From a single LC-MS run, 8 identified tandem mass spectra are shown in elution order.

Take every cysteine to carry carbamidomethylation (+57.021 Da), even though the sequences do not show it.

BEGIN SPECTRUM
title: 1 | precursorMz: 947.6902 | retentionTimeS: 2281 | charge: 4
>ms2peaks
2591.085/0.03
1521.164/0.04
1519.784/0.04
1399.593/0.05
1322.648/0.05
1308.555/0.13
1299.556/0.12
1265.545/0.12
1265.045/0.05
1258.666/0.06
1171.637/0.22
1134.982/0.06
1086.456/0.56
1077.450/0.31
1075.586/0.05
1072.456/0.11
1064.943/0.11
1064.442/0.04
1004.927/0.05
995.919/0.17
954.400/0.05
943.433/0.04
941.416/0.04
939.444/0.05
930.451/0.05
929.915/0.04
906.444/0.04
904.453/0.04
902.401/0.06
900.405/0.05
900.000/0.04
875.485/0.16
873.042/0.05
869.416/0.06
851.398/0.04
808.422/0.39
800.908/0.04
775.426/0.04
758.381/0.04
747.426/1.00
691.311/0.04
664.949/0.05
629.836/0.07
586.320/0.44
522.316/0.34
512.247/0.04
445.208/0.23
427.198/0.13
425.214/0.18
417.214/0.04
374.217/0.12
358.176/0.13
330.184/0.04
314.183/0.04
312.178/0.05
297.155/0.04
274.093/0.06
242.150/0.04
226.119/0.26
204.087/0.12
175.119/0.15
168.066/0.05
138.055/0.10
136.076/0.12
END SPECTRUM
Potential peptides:
  SSEPVREDSSGMHHENQTYPPYSPQAQPQPIHR picked at isotope +1 (0.90)
Matched intensity: 75%
What each peak is: 136.076 -> immonium Y; 175.119 -> y1; 226.119 -> PQ internal; 297.155 -> PQA internal; 312.178 -> y2; 358.176 -> YPP internal; 374.217 -> y6++; 425.214 -> PQAQ internal; 445.208 -> PPYS internal; 522.316 -> y4; 586.320 -> y10++; 629.836 -> y11++; 747.426 -> y6; 808.422 -> y14++; 875.485 -> y7; 900.405 -> b8; 954.400 -> b17++; 995.919 -> b18-H2O++; 1004.927 -> b18++; 1077.450 -> b19-H2O++; 1086.456 -> b19++; 1134.982 -> b20++; 1171.637 -> y10; 1258.666 -> y11; 1265.045 -> b22++; 1265.545 -> b22++ iso1; 1299.556 -> b23-H2O++; 1308.555 -> b23++; 1399.593 -> b13

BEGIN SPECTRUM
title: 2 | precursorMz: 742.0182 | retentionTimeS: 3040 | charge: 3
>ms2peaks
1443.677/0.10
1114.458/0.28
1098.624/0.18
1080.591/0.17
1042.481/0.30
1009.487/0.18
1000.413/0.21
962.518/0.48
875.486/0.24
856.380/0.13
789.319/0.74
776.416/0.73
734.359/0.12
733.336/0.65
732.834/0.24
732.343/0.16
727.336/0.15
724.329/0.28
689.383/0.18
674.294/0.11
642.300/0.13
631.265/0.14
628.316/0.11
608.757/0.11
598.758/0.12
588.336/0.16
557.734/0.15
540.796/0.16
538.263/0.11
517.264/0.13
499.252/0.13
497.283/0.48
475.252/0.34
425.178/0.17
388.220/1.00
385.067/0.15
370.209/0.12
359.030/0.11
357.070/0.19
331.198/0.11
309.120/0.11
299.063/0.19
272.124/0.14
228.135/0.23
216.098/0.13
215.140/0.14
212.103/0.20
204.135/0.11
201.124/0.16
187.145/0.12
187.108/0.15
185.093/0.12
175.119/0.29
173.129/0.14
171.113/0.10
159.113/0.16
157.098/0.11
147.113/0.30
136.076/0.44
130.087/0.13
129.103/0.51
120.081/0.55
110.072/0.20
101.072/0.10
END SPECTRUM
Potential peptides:
  IRDCEDPNNFSVSTLSPSGK picked at isotope +1 (0.90)
Matched intensity: 53%
What each peak is: 120.081 -> immonium F; 129.103 -> y1-H2O; 130.087 -> y1-NH3; 147.113 -> y1; 157.098 -> SP-CO internal; 173.129 -> LS-CO internal; 185.093 -> SP internal; 187.108 -> y2-NH3; 187.145 -> TL-CO internal; 201.124 -> LS internal; 204.135 -> y2; 212.103 -> PN internal; 215.140 -> TL internal; 272.124 -> SPS internal; 370.209 -> y4-H2O; 388.220 -> y4; 475.252 -> y5; 557.734 -> b9++; 588.336 -> y6; 631.265 -> b10++; 674.294 -> b5; 689.383 -> y7; 776.416 -> y8; 789.319 -> b6; 875.486 -> y9; 962.518 -> y10; 1000.413 -> b8; 1114.458 -> b9

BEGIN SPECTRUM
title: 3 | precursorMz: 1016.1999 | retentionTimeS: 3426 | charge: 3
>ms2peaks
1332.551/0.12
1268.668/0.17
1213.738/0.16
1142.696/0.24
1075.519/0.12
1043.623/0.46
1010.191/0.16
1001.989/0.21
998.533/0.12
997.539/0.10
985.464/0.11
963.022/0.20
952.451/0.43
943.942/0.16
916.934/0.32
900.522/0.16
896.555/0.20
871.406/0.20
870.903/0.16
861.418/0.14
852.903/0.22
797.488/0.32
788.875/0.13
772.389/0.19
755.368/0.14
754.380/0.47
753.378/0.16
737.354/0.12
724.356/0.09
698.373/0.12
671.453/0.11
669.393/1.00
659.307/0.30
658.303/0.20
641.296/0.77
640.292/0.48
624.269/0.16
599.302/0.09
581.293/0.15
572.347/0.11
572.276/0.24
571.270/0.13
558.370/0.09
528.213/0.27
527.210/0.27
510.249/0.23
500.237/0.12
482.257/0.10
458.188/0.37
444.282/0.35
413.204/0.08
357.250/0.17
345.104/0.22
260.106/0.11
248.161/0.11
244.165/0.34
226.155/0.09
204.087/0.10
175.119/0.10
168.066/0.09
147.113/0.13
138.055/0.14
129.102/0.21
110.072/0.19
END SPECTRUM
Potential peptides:
  CVIHPLHSSLSSEEQQAVFVKPPAGVTK picked at isotope +1 (0.90)
Matched intensity: 41%
What each peak is: 110.072 -> immonium H; 129.102 -> y1-H2O; 147.113 -> y1; 248.161 -> y2; 260.106 -> b2; 482.257 -> a4; 510.249 -> b4; 669.393 -> y7; 724.356 -> b13++; 788.875 -> b14++; 797.488 -> y8; 852.903 -> b15++; 896.555 -> y9; 916.934 -> b16++; 943.942 -> b17-NH3++; 952.451 -> b17++; 1001.989 -> b18++; 1010.191 -> precursor-NH3+++; 1043.623 -> y10; 1075.519 -> b19++; 1142.696 -> y11; 1213.738 -> y12; 1268.668 -> y24++

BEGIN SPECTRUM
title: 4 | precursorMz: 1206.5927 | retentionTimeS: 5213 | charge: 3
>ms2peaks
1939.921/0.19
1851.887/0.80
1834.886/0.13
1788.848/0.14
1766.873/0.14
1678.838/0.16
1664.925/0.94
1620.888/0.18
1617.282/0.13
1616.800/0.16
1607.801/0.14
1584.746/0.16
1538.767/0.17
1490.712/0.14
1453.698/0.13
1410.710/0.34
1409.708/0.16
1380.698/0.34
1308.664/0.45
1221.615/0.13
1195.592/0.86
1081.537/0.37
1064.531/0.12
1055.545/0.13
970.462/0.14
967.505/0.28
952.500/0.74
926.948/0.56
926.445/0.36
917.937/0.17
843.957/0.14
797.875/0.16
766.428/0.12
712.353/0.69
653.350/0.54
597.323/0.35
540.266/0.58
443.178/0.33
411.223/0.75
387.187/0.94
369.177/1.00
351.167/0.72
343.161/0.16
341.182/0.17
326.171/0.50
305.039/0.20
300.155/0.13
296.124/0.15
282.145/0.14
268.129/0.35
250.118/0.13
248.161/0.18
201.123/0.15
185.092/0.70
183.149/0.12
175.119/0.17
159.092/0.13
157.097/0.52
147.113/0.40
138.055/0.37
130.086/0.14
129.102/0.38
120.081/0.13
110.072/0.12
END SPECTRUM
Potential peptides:
  SPTTPIDPEKQWNLASPSEETLNEGEILEYTK picked at isotope +1 (0.90)
Matched intensity: 69%
What each peak is: 129.102 -> y1-H2O; 130.086 -> y1-NH3; 147.113 -> y1; 157.097 -> a2; 159.092 -> immonium W; 185.092 -> b2; 248.161 -> y2; 268.129 -> b3-H2O; 282.145 -> PTT-H2O internal; 300.155 -> PTT internal; 326.171 -> PID internal; 343.161 -> ASPS internal; 369.177 -> b4-H2O; 387.187 -> b4; 411.223 -> y3; 443.178 -> PSEE internal; 540.266 -> y4; 597.323 -> b6; 653.350 -> y5; 712.353 -> b7; 766.428 -> y6; 917.937 -> y16-NH3++; 926.445 -> y16++; 926.948 -> y16++ iso1; 952.500 -> y8; 1081.537 -> y9; 1195.592 -> y10; 1308.664 -> y11; 1409.708 -> y12; 1410.710 -> y12 iso1; 1538.767 -> y13; 1607.801 -> b14; 1678.838 -> b15; 1851.887 -> y16

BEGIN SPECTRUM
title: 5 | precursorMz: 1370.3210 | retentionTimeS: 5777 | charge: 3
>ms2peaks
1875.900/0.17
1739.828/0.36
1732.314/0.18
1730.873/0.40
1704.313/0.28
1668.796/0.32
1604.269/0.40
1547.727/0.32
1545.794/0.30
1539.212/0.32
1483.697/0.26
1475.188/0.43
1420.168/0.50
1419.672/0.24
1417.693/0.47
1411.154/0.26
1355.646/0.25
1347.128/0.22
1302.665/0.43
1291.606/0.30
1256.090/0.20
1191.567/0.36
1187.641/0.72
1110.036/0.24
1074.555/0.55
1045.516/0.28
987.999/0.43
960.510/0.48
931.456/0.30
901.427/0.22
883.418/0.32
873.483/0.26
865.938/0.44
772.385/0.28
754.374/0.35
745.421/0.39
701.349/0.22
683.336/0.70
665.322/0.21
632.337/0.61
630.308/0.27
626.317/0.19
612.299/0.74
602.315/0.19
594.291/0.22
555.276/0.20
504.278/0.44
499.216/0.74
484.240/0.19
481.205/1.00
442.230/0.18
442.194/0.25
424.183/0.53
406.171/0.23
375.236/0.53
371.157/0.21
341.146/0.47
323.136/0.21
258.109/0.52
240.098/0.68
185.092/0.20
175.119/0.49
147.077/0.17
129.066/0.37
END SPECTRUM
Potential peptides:
  EQTTGLAAELQQQQAEYEDLMGQKDDLNSQLQESLR picked at isotope +1 (0.90)
Matched intensity: 82%
What each peak is: 175.119 -> y1; 240.098 -> b2-H2O; 258.109 -> b2; 341.146 -> b3-H2O; 375.236 -> y3; 442.194 -> b4-H2O; 442.230 -> AELQ internal; 499.216 -> b5-H2O; 504.278 -> y4; 602.315 -> a6; 612.299 -> b6-H2O; 630.308 -> b6; 632.337 -> y5; 683.336 -> b7-H2O; 701.349 -> b7; 745.421 -> y6; 754.374 -> b8-H2O; 772.385 -> b8; 865.938 -> y15++; 873.483 -> y7; 883.418 -> b9-H2O; 901.427 -> b9; 931.456 -> y16++; 960.510 -> y8; 987.999 -> y17++; 1045.516 -> y18++; 1074.555 -> y9; 1110.036 -> y19++; 1187.641 -> y10; 1191.567 -> y20++; 1256.090 -> y21++; 1291.606 -> y22++; 1302.665 -> y11; 1347.128 -> y23-NH3++; 1355.646 -> y23++; 1411.154 -> y24-NH3++; 1417.693 -> y12; 1419.672 -> y24++; 1420.168 -> y24++ iso1; 1475.188 -> y25-NH3++; 1483.697 -> y25++; 1539.212 -> y26-NH3++; 1545.794 -> y13; 1547.727 -> y26++; 1604.269 -> y27++; 1668.796 -> y28++; 1704.313 -> y29++; 1730.873 -> y15; 1739.828 -> y30++

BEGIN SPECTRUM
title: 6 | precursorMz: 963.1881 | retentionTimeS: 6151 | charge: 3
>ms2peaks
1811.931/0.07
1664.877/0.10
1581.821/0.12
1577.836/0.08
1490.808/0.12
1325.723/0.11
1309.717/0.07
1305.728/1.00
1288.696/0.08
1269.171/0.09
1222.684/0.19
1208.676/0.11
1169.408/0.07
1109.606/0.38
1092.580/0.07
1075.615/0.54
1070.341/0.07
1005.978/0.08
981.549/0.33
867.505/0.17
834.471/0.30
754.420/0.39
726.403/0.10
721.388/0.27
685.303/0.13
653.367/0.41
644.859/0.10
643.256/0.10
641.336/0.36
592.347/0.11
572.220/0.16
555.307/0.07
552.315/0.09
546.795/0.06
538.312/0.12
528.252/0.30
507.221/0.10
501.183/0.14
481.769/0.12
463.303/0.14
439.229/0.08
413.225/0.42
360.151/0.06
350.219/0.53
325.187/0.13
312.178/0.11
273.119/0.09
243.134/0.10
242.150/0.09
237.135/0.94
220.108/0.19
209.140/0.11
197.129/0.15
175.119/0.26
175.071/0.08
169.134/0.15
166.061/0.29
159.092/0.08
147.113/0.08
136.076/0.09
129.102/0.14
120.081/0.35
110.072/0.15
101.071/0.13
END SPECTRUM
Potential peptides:
  VHIIEELQIFSSGQPVQNLLLDTHR picked at isotope +1 (0.90)
Matched intensity: 85%
What each peak is: 101.071 -> immonium Q; 110.072 -> immonium H; 120.081 -> immonium F; 169.134 -> PV-CO internal; 175.071 -> SS internal; 175.119 -> y1; 197.129 -> PV internal; 209.140 -> a2; 237.135 -> b2; 242.150 -> LQ internal; 243.134 -> IE internal; 273.119 -> SGQ internal; 312.178 -> y2; 325.187 -> QPV internal; 350.219 -> b3; 360.151 -> SSGQ internal; 413.225 -> y3; 439.229 -> PVQN internal; 463.303 -> b4; 481.769 -> b8++; 528.252 -> y4; 538.312 -> b9++; 546.795 -> y9-NH3++; 552.315 -> PVQNL internal; 555.307 -> y9++; 592.347 -> b5; 641.336 -> y5; 644.859 -> y11-NH3++; 653.367 -> y11++; 721.388 -> b6; 754.420 -> y6; 834.471 -> b7; 867.505 -> y7; 981.549 -> y8; 1075.615 -> b9; 1092.580 -> y9-NH3; 1109.606 -> y9; 1208.676 -> y10; 1222.684 -> b10; 1269.171 -> y22++; 1288.696 -> y11-NH3; 1305.728 -> y11; 1309.717 -> b11; 1325.723 -> y23++; 1490.808 -> y13; 1577.836 -> y14; 1581.821 -> b14; 1664.877 -> y15; 1811.931 -> y16

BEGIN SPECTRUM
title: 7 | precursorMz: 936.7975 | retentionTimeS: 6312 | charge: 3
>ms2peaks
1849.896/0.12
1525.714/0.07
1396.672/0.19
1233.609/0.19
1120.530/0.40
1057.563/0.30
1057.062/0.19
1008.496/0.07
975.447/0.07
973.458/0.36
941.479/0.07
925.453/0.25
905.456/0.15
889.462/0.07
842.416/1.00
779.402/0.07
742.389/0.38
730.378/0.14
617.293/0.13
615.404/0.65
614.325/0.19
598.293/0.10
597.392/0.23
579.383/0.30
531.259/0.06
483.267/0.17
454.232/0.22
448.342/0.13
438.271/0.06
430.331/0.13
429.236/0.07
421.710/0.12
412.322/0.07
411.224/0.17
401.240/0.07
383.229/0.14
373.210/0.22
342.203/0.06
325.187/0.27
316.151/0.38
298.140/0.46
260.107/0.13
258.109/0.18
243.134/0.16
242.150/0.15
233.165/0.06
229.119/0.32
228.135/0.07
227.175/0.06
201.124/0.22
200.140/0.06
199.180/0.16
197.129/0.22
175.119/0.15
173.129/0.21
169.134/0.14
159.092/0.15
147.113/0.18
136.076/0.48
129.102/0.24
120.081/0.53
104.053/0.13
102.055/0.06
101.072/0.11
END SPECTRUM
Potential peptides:
  LN[Deamidated]SIMQASLPVQEYLFMPFDQAHK (0.99)
Matched intensity: 64%
What each peak is: 101.072 -> immonium Q; 102.055 -> immonium E; 104.053 -> immonium M; 120.081 -> immonium F; 129.102 -> y1-H2O; 136.076 -> immonium Y; 147.113 -> y1; 169.134 -> PV-CO internal; 197.129 -> PV internal; 200.140 -> VQ-CO internal; 201.124 -> a2; 228.135 -> VQ internal; 229.119 -> b2; 258.109 -> QE internal; 260.107 -> MQ internal; 298.140 -> b3-H2O; 316.151 -> b3; 325.187 -> PVQ internal; 401.240 -> a4; 411.224 -> b4-H2O; 421.710 -> y7++; 429.236 -> b4; 438.271 -> LPVQ internal; 454.232 -> PVQE internal; 483.267 -> y4; 598.293 -> y5; 617.293 -> PVQEY internal; 730.378 -> PVQEYL internal; 842.416 -> y7; 925.453 -> y15++; 941.479 -> b9-H2O; 973.458 -> y8; 1120.530 -> y9; 1233.609 -> y10; 1396.672 -> y11; 1525.714 -> y12; 1849.896 -> y15

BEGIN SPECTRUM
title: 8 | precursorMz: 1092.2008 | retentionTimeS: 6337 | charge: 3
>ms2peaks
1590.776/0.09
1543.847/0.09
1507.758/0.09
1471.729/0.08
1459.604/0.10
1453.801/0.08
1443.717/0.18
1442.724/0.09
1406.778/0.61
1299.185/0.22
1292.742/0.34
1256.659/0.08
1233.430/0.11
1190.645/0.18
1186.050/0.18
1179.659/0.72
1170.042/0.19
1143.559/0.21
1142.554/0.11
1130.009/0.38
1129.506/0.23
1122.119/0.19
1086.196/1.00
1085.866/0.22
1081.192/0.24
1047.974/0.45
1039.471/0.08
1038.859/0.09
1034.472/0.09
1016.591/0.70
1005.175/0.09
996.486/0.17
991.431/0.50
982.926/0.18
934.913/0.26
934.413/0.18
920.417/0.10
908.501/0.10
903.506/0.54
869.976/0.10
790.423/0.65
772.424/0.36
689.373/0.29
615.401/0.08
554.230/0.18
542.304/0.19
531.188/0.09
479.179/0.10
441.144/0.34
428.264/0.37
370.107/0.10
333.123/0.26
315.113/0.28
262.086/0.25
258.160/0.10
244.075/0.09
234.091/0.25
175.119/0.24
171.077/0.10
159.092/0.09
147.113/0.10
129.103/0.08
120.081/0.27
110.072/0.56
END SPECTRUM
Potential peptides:
  CTASEETDHSDLLGTLHNLYLITFNPVGR picked at isotope +1 (0.90)
Matched intensity: 76%
What each peak is: 110.072 -> immonium H; 120.081 -> immonium F; 175.119 -> y1; 234.091 -> a2; 244.075 -> b2-H2O; 262.086 -> b2; 315.113 -> b3-H2O; 333.123 -> b3; 428.264 -> y4; 531.188 -> b5-H2O; 542.304 -> y5; 689.373 -> y6; 772.424 -> y13++; 790.423 -> y7; 903.506 -> y8; 934.413 -> b17++; 934.913 -> b17++ iso1; 982.926 -> b18-NH3++; 991.431 -> b18++; 1016.591 -> y9; 1039.471 -> b19-NH3++; 1047.974 -> b19++; 1085.866 -> precursor-H2O+++; 1086.196 -> precursor-NH3+++; 1122.119 -> y20++; 1129.506 -> b20++; 1130.009 -> b20++ iso1; 1179.659 -> y10; 1186.050 -> b21++; 1190.645 -> y21++; 1233.430 -> b11; 1292.742 -> y11; 1406.778 -> y12; 1459.604 -> b13; 1543.847 -> y13

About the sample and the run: Organism(s): Homo sapiens. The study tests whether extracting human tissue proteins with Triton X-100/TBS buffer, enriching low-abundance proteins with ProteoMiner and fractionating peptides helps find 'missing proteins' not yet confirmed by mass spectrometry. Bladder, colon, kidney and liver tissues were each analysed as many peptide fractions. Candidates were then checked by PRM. Conditions of this sample: material: bladder tissue; method: LC-MS/MS, Q Exactive HF. Protease for the digest: trypsin. Precursor fragmentation: HCD.